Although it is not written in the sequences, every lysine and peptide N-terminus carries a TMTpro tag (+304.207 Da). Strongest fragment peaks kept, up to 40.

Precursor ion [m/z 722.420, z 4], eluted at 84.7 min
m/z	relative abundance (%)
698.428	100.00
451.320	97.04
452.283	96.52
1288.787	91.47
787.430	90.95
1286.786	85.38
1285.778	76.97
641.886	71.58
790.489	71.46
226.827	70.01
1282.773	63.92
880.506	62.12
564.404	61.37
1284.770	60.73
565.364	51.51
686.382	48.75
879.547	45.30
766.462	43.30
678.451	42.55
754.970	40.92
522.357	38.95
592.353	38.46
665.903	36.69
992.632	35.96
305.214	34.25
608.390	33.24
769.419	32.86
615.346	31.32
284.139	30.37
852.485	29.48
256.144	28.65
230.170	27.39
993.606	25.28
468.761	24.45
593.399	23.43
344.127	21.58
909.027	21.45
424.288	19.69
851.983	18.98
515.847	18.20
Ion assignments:
451.32 → y1
522.36 → y2
593.40 → y3
468.76 → y6++
852.49 → y15++
592.35 → b5++
1282.77 → b6
641.89 → b6++
698.43 → b7++
754.97 → b8++
790.49 → b9++
344.13 → PMD internal
305.21 → tag ion
Ranking: {"SFKPDVIIALGGGSPMDAAK": "90%"}
Mods: only the fixed ones
Chemical formula: C112[13C]21H219N25[15N]6O36S
Backbone bonds with an ion: 9 of 19
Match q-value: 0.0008
Observed mass: 2885.651 Da
Cleavage: one end was not made by the enzyme
Residues the ladder does not order: S1-D5, L10-S14, P15-D17

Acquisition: Protease used: trypsin. Spectra were acquired on Orbitrap Fusion Lumos.